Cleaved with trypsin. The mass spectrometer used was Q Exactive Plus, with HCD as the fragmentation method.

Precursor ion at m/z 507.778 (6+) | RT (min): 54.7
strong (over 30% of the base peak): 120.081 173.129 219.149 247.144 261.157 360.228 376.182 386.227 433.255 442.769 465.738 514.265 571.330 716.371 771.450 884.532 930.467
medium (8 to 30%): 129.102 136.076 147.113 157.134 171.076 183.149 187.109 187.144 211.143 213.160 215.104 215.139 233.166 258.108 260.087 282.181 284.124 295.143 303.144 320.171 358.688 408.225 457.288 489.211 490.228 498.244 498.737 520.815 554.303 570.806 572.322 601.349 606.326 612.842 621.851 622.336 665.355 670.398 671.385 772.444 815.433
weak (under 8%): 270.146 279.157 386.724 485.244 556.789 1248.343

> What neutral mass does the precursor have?
3040.624 Da. Working: subtract the proton mass 1.00728 from the m/z, then multiply by 6.

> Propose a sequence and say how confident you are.
1. YRIPADVDPLAITSSLSSDGVLTVNGPRK [0.99]

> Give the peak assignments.
y(1)-H2O = 129.10, imm Y = 136.08, y(1) = 147.11, int. IP-CO = 183.15, int. DV-CO = 187.11, int. IT-CO = 187.14, int. IP = 211.14, int. VL = 213.16, int. DV = 215.10, int. IT = 215.14, int. SDG = 260.09, int. IPA = 282.18, int. PAD = 284.12, b(2)-NH3 = 303.14, b(2) = 320.17, b(6) 2+ = 358.69, y(7) 2+ = 386.23, b(7) 2+ = 408.23, b(3) = 433.26, y(8) 2+ = 442.77, y(4) = 457.29, b(8) 2+ = 465.74, b(9) 2+ = 514.27, y(10) 2+ = 520.82, y(5)-NH3 = 554.30, b(10) 2+ = 570.81, y(5) = 571.33, b(5) = 601.35, b(11) 2+ = 606.33, y(12)-H2O 2+ = 612.84, y(12) 2+ = 621.85, y(13) 2+ = 665.36, y(6) = 670.40, b(6) = 716.37, y(7) = 771.45, b(7) = 815.43, y(8) = 884.53, b(8) = 930.47

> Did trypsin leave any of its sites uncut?
After R2 and R28; 2 in total.